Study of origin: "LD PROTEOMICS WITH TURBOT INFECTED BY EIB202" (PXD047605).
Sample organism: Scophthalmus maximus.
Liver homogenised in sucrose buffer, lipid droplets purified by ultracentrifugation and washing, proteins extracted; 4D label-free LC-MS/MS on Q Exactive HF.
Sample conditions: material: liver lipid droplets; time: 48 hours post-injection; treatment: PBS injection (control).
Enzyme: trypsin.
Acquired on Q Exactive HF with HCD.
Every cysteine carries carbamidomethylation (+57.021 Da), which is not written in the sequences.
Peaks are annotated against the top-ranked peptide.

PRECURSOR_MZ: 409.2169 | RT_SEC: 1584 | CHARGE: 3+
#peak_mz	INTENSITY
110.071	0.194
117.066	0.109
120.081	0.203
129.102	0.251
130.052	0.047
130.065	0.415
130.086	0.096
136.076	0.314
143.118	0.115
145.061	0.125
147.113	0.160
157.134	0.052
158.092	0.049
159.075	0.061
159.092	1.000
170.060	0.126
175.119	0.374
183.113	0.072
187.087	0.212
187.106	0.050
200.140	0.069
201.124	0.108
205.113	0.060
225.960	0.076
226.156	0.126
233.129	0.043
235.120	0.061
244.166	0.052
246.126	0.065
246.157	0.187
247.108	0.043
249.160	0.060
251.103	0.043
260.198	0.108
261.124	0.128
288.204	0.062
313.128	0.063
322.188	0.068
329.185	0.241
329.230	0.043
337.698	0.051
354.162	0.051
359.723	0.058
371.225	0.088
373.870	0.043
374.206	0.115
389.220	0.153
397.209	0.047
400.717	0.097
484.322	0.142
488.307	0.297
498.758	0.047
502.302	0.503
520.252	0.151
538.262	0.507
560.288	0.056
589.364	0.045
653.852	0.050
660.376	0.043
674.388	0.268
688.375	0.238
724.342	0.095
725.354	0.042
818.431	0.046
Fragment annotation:
immonium Y 136.076
y1-NH3+ 158.092
immonium W 159.092
y1+ 175.119
y3++ 205.113
b2+ 226.156
y2+ 246.157
y4-NH3++ 261.124
y5-NH3++ 354.162
internal PYI 374.206
b3+ 389.220
b4+ 502.302
y4-H2O+ 520.252
y4+ 538.262
internal PYIW 560.288
b5+ 688.375
y5+ 724.342
Proposed sequence: KPYIWEYAR [high, 99%]
Share of listed intensity explained: 46%; Backbone bonds with an ion: 7 of 8